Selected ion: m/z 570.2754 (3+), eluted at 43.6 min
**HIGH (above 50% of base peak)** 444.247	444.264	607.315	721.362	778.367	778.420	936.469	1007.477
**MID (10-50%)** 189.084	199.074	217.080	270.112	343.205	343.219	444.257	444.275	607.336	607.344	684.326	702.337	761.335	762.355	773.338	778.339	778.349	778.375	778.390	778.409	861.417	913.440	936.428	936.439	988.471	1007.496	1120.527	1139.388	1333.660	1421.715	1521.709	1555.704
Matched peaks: y3 +APR at 343.205 | y4 +T at 444.257 | y5 +Y at 607.315 | y6 +N at 721.362 | y7 +G at 778.390 | y9 +SA at 936.439 | y10 +A at 1007.496 | y14 at 1421.715 | b2 +DT at 217.080 | b7 at 702.337 | b11 at 988.471 | y13-NH3 at 1333.660 | b2-H2O at 199.074 | b3-H2O at 270.112 | b7-H2O at 684.326 | b10-H2O at 913.440 | a2 at 189.084
Proposed sequence: DTAAETLASAGNYTAPR [99%]
Modified residues: none
Formula: C71H113N21O28
Calculated monoisotopic mass: 1707.8064 Da
Cleavages seen: 9 of 16
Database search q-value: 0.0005
Precursor neutral mass: 1707.804 Da

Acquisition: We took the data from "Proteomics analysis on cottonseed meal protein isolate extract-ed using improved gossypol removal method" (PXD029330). Species sampled: Gossypium hirsutum. Experimental condition: material: cottonseed meal protein isolate; treatment: gossypol removal (phosphoric acid in ethanol). Cleavage enzyme: trypsin. Acquisition was done on TripleTOF 6600.